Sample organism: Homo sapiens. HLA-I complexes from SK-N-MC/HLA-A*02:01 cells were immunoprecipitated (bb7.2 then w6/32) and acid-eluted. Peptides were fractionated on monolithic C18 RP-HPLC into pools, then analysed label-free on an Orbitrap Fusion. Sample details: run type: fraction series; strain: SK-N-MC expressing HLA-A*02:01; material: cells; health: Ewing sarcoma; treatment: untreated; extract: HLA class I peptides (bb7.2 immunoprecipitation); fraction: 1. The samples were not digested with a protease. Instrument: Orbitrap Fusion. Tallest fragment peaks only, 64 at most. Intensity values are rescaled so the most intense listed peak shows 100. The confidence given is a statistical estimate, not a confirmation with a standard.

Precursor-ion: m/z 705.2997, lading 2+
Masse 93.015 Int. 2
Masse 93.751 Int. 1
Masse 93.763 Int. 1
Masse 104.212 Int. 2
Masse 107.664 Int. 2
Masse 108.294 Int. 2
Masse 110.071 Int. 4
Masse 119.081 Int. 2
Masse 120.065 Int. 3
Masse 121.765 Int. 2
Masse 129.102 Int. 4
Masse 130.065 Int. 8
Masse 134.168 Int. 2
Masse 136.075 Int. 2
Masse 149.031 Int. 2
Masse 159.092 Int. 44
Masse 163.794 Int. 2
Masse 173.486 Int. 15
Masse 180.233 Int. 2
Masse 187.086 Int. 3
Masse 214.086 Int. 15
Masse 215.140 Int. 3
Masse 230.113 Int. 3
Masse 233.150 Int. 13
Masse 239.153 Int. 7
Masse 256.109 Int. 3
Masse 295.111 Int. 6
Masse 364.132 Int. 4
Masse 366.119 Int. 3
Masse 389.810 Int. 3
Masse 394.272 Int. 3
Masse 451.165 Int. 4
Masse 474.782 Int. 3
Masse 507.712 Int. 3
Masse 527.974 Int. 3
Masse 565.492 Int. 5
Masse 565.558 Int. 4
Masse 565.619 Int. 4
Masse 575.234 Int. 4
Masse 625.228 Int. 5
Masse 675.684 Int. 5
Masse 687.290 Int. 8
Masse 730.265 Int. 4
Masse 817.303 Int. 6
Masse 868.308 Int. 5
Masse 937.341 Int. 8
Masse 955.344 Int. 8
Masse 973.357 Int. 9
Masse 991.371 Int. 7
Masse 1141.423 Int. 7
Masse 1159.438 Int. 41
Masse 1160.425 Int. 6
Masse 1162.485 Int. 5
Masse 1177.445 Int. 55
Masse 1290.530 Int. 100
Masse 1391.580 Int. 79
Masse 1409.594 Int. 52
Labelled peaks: y1 = 120.065 | y2 = 233.150 | b2 = 295.111 | b7 = 730.265 | b8 = 817.303 | b10 = 991.371 | b11 = 1177.445 | b12 = 1290.530 | y2-H2O = 215.140 | b3-H2O = 364.132 | b4-H2O = 451.165 | b6-H2O = 625.228 | b10-H2O = 973.357 | b11-H2O = 1159.438 | precursor = 1409.594 | imm. W = 159.092
Match: FM[Oxidation]SSSSSSSSWLT [0.98]
Mods: oxidation on M2 | Intensity explained: 59% | Cleavages seen: 6 of 12 | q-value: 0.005 | From protein: Emerin (EMD, P50402) | Location: 190-202 | Protein's organism: Homo sapiens | Stretches of unproven order: F1-M2